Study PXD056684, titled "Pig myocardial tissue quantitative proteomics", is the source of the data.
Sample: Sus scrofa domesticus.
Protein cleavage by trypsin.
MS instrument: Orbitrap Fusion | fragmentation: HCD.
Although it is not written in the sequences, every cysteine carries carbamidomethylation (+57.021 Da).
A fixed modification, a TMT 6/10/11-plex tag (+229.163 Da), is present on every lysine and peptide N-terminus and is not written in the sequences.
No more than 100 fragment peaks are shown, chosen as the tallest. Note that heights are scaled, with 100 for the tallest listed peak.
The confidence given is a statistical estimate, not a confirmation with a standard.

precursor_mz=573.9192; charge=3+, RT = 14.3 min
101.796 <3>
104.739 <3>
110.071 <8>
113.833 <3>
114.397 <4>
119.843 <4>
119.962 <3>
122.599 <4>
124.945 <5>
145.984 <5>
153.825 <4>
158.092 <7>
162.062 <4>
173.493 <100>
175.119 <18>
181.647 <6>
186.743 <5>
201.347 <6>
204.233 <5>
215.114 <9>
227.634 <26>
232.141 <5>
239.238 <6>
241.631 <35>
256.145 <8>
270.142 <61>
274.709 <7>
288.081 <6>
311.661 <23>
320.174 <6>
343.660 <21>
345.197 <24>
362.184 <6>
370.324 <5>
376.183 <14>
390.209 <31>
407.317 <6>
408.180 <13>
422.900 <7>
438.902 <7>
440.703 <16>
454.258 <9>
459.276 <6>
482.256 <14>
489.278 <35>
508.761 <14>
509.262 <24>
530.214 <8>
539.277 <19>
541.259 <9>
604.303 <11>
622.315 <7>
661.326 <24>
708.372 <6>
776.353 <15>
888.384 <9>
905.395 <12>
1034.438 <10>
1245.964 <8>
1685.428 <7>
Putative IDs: {"DHGM(ox)EEDGDVSAGR": 0.99}
PTMs: oxidation on M4; Chemical formula: C64[13C]4H107N20[15N]O29S; Calculated mass: 1718.7369 Da; Precursor error: -0.6 ppm; Matched intensity: 51%; Bond coverage: 12 of 13
Explained peaks: b3²⁺ (270.142) | b2²⁺ (241.631) | y5 (489.278) | y4 (390.209) | b1 (345.197) | y7 (661.326) | b4²⁺ (343.660) | b3 (539.277) | y1 (175.119) | y8 (776.353) | b2 (482.256) | b5²⁺ (408.180) | y9 (905.395) | y6 (604.303) | y10 (1034.438) | a2 (454.258) | y2-NH3 (215.114) | imm(H) (110.071) | b7²⁺ (530.214) | y1-NH3 (158.092) | b4-CH4SO (622.315) | internal DGD (288.081) | y2 (232.141)